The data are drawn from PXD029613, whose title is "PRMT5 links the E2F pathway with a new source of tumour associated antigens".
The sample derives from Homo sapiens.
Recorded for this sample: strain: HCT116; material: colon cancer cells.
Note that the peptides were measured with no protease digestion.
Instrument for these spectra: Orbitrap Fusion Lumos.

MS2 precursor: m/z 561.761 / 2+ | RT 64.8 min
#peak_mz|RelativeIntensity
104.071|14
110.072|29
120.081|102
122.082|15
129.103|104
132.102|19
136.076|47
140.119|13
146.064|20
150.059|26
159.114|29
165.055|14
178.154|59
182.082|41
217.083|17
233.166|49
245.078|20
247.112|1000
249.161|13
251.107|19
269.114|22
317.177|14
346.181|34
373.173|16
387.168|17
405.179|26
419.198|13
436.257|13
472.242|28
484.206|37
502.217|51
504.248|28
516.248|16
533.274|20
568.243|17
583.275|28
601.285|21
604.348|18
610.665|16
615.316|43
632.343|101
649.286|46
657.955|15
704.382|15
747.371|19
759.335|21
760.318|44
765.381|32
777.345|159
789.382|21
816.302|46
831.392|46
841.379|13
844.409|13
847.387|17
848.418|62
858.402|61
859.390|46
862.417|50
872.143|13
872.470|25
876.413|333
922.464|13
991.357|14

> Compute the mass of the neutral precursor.
Take the m/z, subtract 1.00728, multiply what remains by 2, and you get 1121.507 Da.

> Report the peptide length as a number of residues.
9 amino acid residues.

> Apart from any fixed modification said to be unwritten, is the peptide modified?
No, none to report.

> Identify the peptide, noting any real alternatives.
DEKEFQVPM
ID confidence: secure

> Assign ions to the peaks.
Imm-F 120.081, y1 150.059, a2 217.083, b2 245.078, y2 247.112, y3 346.181, b3 373.173, internal EFQ-18 387.168, internal EFQ 405.179, b4-18 484.206, b4 502.217, y8(2+) 504.248, internal KEFQ 533.274, b5 649.286, b6-18 759.335, b6-17 760.318, b6 777.345, a7 848.418, b7-18 858.402, b7-17 859.390, b7 876.413
Probable second peptide in the scan: FLWKEPATM, 2+, precursor 561.79. Ions: y2 251.107, y4 419.198, b5 704.382, y7 862.417, b7 872.470